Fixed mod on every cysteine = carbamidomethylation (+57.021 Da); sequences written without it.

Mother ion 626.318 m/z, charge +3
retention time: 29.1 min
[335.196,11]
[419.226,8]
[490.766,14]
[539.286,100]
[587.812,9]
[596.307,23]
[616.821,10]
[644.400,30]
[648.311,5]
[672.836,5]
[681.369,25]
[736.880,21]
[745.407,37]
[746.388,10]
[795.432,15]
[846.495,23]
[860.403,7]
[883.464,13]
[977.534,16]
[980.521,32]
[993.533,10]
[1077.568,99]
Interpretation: SAEVEGLNPPHDLVNSAK
Assignment confidence: 0.90
Alternatives: none
Molecular formula: C80H129N23O29; Calculated mass: 1875.9327 Da; Matched intensity: 68%; Bond coverage: 7 of 17; Observed mass: 1875.932 Da; Residues the ladder does not order: S1-E3, V4-E5, G6-L7, H11-V14, N15-K18
Fragment annotation:
y10^2: 539.286
y10: 1077.568
y9: 980.521
y13^2: 681.369
y11^2: 596.307
y14-H2O^2: 736.880
y15^2: 795.432
y9^2: 490.766
y8: 883.464
y4: 419.226
y13-NH3^2: 672.836

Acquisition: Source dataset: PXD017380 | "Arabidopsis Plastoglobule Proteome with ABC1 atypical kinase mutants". Taxon: Arabidopsis thaliana. enzyme=trypsin. The spectra were recorded on Q Exactive.